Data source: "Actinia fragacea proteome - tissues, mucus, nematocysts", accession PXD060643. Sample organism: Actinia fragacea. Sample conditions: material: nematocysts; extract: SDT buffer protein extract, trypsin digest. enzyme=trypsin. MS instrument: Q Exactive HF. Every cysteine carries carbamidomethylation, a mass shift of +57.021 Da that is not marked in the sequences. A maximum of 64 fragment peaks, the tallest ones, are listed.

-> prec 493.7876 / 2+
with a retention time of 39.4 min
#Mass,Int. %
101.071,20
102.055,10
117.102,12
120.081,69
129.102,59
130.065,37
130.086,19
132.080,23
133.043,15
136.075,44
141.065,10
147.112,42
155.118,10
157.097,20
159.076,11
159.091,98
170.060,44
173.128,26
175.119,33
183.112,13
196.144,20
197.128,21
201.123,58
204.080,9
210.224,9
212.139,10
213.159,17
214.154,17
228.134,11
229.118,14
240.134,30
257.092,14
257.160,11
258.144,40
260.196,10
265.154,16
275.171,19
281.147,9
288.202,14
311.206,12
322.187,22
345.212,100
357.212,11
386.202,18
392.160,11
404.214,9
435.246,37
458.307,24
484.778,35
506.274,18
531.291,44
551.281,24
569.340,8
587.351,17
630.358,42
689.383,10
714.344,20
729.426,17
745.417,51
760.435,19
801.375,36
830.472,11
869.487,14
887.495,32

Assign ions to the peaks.
y(3)	345.212
imm(W)	159.091
a(2)	129.102
internal TV	201.123
y(4)	531.291
y(5)	630.358
y(1)	147.112
b(3)	258.144
y(8)-H2O++	435.246
precursor-H2O++	484.778
y(8)	887.495
b(3)-H2O	240.134
internal TV-CO	173.128
b(2)	157.097
y(1)-NH3	130.086
y(6)	729.426
y(8)-H2O	869.487
internal TV-H2O	183.112
internal GT	159.076
b(4)	357.212
y(7)	830.472
internal GT-H2O	141.065

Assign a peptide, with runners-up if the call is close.
VGTVVWPTK (confidence 99%)